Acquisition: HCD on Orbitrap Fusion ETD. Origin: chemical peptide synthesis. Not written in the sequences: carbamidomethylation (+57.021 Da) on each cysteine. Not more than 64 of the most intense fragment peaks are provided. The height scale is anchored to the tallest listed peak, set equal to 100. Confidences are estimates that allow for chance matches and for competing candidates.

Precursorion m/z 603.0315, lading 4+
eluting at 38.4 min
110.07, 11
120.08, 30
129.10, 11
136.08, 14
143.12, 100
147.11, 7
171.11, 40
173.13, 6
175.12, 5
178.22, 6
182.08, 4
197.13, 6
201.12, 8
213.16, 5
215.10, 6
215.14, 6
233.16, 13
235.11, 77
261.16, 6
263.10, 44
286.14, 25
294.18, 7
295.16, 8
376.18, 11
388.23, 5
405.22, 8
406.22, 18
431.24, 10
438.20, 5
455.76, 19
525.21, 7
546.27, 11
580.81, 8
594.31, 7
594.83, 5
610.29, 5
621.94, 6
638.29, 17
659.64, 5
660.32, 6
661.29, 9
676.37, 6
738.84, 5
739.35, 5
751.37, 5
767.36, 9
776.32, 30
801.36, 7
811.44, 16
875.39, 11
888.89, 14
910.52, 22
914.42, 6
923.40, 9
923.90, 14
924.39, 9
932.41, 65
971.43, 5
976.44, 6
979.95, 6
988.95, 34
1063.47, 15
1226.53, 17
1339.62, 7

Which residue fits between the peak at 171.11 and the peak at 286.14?
For a gap of 115.03, the match is aspartate (D), with residue mass 115.03.

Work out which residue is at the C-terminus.
Lysine, K.

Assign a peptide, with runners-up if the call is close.
#1 AVDFLSNEGHIYSTVDDDHFK (confidence 99%)

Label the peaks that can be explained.
m/z 110.07: imm(H)
m/z 120.08: imm(F)
m/z 129.10: y1-H2O
m/z 136.08: imm(Y)
m/z 143.12: a2
m/z 147.11: y1
m/z 171.11: b2
m/z 173.13: internal LS-CO
m/z 201.12: internal LS
m/z 215.10: internal VD
m/z 233.16: internal FL-CO
m/z 235.11: internal DF-CO
m/z 261.16: internal FL
m/z 263.10: internal DF
m/z 286.14: b3
m/z 294.18: y2
m/z 376.18: internal DFL
m/z 431.24: y3
m/z 438.20: y7(2+)
m/z 621.94: y16(3+)
m/z 659.64: y17(3+)
m/z 661.29: y5
m/z 738.84: y12(2+)
m/z 739.35: y12(2+) isotope
m/z 767.36: y13(2+)
m/z 776.32: y6
m/z 875.39: y7
m/z 888.89: y15(2+)
m/z 923.90: b17-NH3(2+)
m/z 924.39: b17-NH3(2+) isotope
m/z 932.41: b17(2+)
m/z 976.44: y8
m/z 979.95: y17-H2O(2+)
m/z 988.95: y17(2+)
m/z 1063.47: y9
m/z 1226.53: y10
m/z 1339.62: y11

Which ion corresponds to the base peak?
m/z 143.12: a2, the first 2 residues (AV), charge 1+, minus CO.

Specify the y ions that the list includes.
y1, y2, y3, y5, y6, y7, y8, y9, y10, y11, y12, y13, y15, y16 and y17.

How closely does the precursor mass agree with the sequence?
Against the calculated m/z of 603.0303, the error is +2.0 ppm.

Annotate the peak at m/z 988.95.
Identity of m/z 988.95: y17(2+) - the last 17 residues (LSNEGHIYSTVDDDHFK), charge 2+.